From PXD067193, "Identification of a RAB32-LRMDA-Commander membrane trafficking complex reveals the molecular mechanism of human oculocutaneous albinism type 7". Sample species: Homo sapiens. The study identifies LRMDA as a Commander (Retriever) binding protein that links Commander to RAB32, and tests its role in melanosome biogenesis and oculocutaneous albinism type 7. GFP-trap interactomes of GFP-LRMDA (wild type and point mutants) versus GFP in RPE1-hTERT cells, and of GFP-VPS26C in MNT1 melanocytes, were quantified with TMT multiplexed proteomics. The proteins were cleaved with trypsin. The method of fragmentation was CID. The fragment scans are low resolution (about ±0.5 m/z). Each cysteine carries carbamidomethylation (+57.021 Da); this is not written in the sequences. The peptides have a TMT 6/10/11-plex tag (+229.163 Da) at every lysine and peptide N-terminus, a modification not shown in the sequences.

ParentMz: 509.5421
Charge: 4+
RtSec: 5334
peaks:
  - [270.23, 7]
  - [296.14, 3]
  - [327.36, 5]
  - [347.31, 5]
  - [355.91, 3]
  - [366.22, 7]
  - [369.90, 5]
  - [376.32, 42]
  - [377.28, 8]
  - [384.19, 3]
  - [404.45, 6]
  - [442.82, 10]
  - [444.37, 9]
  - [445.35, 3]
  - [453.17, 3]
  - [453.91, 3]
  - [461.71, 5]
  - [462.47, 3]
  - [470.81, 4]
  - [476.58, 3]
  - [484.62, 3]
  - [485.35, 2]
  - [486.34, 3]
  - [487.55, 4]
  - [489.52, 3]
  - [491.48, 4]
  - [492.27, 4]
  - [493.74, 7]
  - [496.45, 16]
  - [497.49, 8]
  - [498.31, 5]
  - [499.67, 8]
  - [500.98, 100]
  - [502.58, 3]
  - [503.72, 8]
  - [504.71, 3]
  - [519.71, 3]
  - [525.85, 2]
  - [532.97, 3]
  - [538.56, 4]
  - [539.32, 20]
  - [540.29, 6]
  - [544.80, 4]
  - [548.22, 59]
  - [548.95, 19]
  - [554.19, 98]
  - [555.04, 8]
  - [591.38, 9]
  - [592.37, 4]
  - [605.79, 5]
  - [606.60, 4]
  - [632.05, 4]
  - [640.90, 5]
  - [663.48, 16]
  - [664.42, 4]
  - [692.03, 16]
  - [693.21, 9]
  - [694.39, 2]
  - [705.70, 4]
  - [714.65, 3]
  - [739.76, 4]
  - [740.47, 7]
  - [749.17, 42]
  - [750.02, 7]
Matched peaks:
  376.32 y1
  539.32 y2
  444.37 b2
  591.38 b3
  548.22 b5++
  663.48 b7++
  692.03 b8++
  749.17 b9++
  377.28 y1 13C
  445.35 b2 13C
  540.29 y2 13C
  592.37 b3 13C
Candidate sequences: {"TIFFKDDGNYK": 0.99}
PTMs: only the fixed ones
Theoretical neutral mass: 2034.1395 Da
Error: -0.1 ppm
Bond coverage: 7 of 10
Protein: Green fluorescent protein (GFP, P42212)
Position in protein: 97-107
Organism: Aequorea victoria
Measured neutral mass: 2034.139 Da
Order not fixed by the main ion series: T1-I2, F4-K5